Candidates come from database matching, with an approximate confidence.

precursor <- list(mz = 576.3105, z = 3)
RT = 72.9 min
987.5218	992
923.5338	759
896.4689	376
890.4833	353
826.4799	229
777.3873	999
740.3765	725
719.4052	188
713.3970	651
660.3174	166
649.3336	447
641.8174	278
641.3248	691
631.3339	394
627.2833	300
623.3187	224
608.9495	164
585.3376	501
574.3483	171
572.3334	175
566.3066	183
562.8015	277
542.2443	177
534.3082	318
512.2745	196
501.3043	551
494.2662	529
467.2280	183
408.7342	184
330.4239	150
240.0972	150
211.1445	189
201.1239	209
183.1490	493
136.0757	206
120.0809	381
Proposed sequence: EVAGQVGVPLQDLM(ox)VR (fairly confident, 90%)
Modified residues: oxidation on M14; Monoisotopic mass: 1725.9084 Da; Mass error: +0.8 ppm; Bonds covered: 6 of 15; Protein: Aspartyl aminopeptidase (Dnpep, A6JW17); Species: Rattus norvegicus; Precursor neutral mass: 1725.910 Da; Order taken from the database: E1-G7, L13-R16
Peak assignments: 534.3082 y4, 649.3336 y5 +D, 777.3873 y6 +Q, 890.4833 y7 +L, 987.5218 y8 +P, 494.2662 y8^2+, 641.3248 b7, 585.3376 y5-CH4SO, 631.3339 y5-H2O, 713.3970 y6-CH4SO, 826.4799 y7-CH4SO, 923.5338 y8-CH4SO, 467.2280 b5-H2O, 623.3187 b7-H2O, 201.1239 a2, 183.1490 int. PL-CO, 211.1445 int. PL

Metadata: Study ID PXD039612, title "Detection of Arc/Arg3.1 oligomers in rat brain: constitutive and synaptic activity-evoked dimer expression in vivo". Biological source: Rattus norvegicus. The protease here was trypsin. Acquisition details: instrument Orbitrap Exploris 480, fragmentation HCD.